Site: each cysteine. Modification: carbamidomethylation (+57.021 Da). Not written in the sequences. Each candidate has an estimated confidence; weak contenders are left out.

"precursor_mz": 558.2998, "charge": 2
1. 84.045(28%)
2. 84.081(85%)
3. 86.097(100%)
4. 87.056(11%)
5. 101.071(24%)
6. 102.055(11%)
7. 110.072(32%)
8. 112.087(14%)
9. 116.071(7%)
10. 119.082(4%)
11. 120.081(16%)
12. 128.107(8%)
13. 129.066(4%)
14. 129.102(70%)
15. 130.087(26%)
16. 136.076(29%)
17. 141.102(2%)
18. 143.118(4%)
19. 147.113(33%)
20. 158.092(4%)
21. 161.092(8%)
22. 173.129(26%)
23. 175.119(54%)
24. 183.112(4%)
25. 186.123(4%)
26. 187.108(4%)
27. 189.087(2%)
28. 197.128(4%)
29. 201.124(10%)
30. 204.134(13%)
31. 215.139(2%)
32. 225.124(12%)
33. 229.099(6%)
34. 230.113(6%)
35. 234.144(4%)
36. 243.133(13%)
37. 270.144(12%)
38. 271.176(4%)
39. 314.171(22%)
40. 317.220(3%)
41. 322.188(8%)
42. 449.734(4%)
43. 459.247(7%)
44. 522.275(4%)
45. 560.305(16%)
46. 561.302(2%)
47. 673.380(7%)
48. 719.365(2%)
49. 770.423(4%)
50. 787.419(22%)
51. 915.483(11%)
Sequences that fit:
1. VTQNLTHFR (0.99)
PTMs: none
Chemical formula: C49H78N16O14
Calculated monoisotopic mass: 1114.5883 Da
Error: -3.0 ppm
Explained intensity: 47%
Cleavages seen: 6 of 8
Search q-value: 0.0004
Observed mass: 1114.585 Da
Fragment ions: 84.045 Imm-Q-NH3, 86.097 Imm-L/I, 87.056 Imm-N, 101.071 Imm-Q, 110.072 Imm-H, 112.087 Imm-R-NH3, 120.081 Imm-F, 158.092 y1-NH3, 173.129 a2, 175.119 y1, 183.112 b2-H2O, 201.124 b2, 322.188 y2, 449.734 y7-NH3++, 459.247 y3, 673.380 y5, 787.419 y6, 915.483 y7

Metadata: This sample is of Arabidopsis thaliana origin. The study sought candidate interactors of post-Golgi Rab GTPases in Arabidopsis roots. GFP-tagged RAB-A5c, RAB-A2a and RAB-G3f were pulled down with anti-GFP beads from crosslinked microsomes, with untagged wild-type Col-0 plants as control, about three replicates per line. Interactor lists were ranked by comparing the proteomes. Sample details: strain: Col-0; material: roots; treatment: naphthyl acetic acid; dose: 5 µM; time: 3 days after treatment (17 days growth); medium: 0.3x Murashige and Skoog, 1% sucrose, liquid; extract: anti-GFP co-immunoprecipitation of crosslinked microsomes. Digested with trypsin. Measured on Q Exactive.